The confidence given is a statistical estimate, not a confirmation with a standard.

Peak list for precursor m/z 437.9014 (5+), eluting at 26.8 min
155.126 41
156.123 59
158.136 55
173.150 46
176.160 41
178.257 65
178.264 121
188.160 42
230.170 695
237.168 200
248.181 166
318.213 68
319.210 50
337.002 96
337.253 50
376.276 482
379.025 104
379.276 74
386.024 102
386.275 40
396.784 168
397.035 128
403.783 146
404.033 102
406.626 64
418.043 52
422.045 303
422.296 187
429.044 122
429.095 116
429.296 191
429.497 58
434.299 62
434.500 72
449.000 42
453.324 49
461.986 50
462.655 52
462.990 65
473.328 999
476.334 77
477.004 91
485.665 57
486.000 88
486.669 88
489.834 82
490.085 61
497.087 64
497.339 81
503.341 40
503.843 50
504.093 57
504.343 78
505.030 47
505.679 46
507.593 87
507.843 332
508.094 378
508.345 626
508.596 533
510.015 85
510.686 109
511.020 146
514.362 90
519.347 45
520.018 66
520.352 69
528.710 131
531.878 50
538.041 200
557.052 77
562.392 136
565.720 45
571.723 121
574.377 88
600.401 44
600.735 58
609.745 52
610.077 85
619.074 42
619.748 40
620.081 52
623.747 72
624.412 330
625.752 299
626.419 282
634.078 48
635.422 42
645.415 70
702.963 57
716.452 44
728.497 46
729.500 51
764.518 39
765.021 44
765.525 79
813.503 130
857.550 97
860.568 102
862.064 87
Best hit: [+229.1629]-AK[+229.1629]K[+229.1629]K[+229.1629]PAATPK[+229.1629] (99%)
Formula: C87[13C]20H186N19[15N]5O22 | Calculated mass: 2184.4696 Da | Backbone bonds with an ion: 7 of 9 | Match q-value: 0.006 | Stretches of unproven order: A1-K2
Annotated peaks:
intact tag	230.170
y2++	237.168
y1	376.276
precursor-H2O^5	434.299
precursor-NH3^5	434.500
y2	473.328
y8+++	510.015
b6+++	514.362
b7+++	538.041
b8+++	571.723
y3	574.377
y4	645.415
y5	716.452
y8++	764.518
y8++ iso1	765.021
y8++ iso2	765.525
y6	813.503

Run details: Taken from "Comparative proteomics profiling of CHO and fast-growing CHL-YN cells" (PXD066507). Sample source (organism): Cricetulus griseus. The sample: tmt channels: CHO-K1-IgG cells, CHL-YN-IgG cells, lung tissue (triplicates); fraction: 23. Protease: trypsin. The fragmentation method was HCD, and the measurements were made on Orbitrap Fusion Lumos.